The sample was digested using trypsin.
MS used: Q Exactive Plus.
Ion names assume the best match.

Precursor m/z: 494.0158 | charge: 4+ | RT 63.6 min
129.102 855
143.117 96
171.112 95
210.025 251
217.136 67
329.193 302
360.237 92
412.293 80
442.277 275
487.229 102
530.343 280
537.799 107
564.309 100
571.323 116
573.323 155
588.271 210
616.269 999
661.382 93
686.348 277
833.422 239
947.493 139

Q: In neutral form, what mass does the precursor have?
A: A neutral mass of 1972.034 Da follows from (m/z − 1.00728) × 4.

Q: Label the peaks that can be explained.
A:
329.193 → y3 +GPR
442.277 → y4 +L
571.323 → y5 +E
686.348 → y6 +N(+0.98)
833.422 → y7 +F
537.799 → y9++ +KL
573.323 → y10++ +A
487.229 → b4
616.269 → b5 +E
564.309 → y10-H2O++
588.271 → a5
143.117 → internal VA-CO
171.112 → internal VA
412.293 → internal IVAK

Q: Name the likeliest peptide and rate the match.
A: TRDNEIVAKLFN(+0.98)ELGPR (firm)

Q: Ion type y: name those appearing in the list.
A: y3, y4, y5, y6, y7, y9 and y10.

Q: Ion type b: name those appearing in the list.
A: b4 and b5.

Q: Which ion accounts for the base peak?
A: The ion observed at m/z 616.269 is b5. It represents the first 5 residues (TRDNE), charge 1+.